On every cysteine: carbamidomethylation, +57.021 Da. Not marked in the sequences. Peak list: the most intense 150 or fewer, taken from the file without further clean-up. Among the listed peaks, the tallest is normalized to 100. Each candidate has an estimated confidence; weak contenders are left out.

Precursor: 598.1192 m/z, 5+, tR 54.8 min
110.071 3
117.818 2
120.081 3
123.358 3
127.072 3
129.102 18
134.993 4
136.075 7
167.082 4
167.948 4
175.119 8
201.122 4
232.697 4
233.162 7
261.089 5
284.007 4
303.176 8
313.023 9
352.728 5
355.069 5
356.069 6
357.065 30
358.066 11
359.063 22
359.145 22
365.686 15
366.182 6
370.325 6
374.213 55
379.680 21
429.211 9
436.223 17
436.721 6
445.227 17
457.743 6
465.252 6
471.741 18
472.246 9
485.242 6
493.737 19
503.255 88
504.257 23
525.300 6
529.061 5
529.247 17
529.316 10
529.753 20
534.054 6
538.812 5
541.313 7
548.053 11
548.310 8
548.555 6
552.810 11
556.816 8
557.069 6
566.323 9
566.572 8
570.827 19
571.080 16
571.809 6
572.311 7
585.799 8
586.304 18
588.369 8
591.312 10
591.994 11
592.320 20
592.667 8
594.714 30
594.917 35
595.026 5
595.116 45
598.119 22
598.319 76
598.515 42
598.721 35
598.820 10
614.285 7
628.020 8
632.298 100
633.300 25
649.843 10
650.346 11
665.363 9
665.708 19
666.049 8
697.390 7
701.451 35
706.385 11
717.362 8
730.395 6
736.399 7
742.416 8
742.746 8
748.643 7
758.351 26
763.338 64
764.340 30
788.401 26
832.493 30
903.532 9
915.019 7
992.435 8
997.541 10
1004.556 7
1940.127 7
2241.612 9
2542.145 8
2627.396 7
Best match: ATYREHVEAIKIGLTKALTQMEEAQR
Confidence in the match: firm
Modified residues: none | Chemical formula: C129H216N38O41S | Calculated mass: 2985.5706 Da | Error: -3.7 ppm | Explained intensity: 48% | Bond coverage: 15 of 25 | From protein: Outer kinetochore KNL1 complex subunit ZWINT (ZWINT, O95229) | Protein positions: 101-126 | Organism: Homo sapiens | Neutral mass: 2985.560 Da | Order not fixed by the main ion series: A1-H6, G13-A17, T19-Q20
Assignments:
immonium H: 110.07
immonium Y: 136.08
y1: 175.12
ME internal: 261.09
y2: 303.18
y3: 374.21
b6^2: 379.68
b7^2: 429.21
y4-H2O: 485.24
b8^2: 493.74
y4: 503.26
y4 iso1: 504.26
b9^2: 529.25
b9^2 iso1: 529.75
b10^2: 585.80
parent-NH3^5: 594.71
parent-NH3^5 iso1: 594.92
parent-NH3^5 iso2: 595.12
parent^5: 598.12
y5-H2O: 614.29
b17^3: 628.02
y5: 632.30
y5 iso1: 633.30
b11^2: 649.84
b11^2 iso1: 650.35
b18^3: 665.71
b12-H2O^2: 697.39
b12^2: 706.39
b6: 758.35
y6: 763.34
y6 iso1: 764.34
y14^2: 788.40
y8: 992.44

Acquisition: The specimen is from Homo sapiens. Proteins were cut into peptides with trypsin. Fragmentation technique: HCD.